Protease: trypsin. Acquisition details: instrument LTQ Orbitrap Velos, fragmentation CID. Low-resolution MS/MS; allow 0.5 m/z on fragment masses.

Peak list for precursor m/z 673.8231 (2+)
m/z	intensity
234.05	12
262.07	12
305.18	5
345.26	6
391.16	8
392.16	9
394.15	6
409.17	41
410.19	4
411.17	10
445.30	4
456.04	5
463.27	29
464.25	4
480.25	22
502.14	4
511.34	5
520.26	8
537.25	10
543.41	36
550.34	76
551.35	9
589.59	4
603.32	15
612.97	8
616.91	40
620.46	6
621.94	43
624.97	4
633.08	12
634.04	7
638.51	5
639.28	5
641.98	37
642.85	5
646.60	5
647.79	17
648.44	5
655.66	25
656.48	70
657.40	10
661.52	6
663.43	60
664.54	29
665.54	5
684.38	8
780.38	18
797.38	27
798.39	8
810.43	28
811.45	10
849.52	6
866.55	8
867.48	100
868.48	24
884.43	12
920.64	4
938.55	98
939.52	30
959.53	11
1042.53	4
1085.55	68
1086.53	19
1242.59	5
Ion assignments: 867.48 [y9], 938.55 [y10], 550.34 [y6], 1085.55 [y11], 663.43 [y7], 409.17 [b3], 616.91 [y12(2+)], 543.41 [y11(2+)], 939.52 [y10+i], 664.54 [y7+i], 463.27 [y5], 810.43 [y8], 797.38 [b7], 868.48 [y9+i], 480.25 [b4], 1086.53 [y11+i], 780.38 [b7-NH3], 234.05 [a2], 884.43 [b8], 262.07 [b2], 537.25 [b5], 811.45 [y8+i], 551.35 [y6+i], 392.16 [b3-NH3], 798.39 [b7+i], 684.38 [b6], 391.16 [b3-H2O], 520.26 [b5-NH3], 866.55 [b8-H2O], 849.52 [y9-H2O], 305.18 [y3], 410.19 [b3+i], 445.30 [y5-H2O], 464.25 [y5+i], 1042.53 [b10], 920.64 [y10-H2O]
Rank 1: NFM(ox)AGFISGTTGK
Chance of being right: 99%
Theoretical neutral mass: 1345.6336 Da
Precursor mass error: -1.5 ppm
Observed mass: 1345.632 Da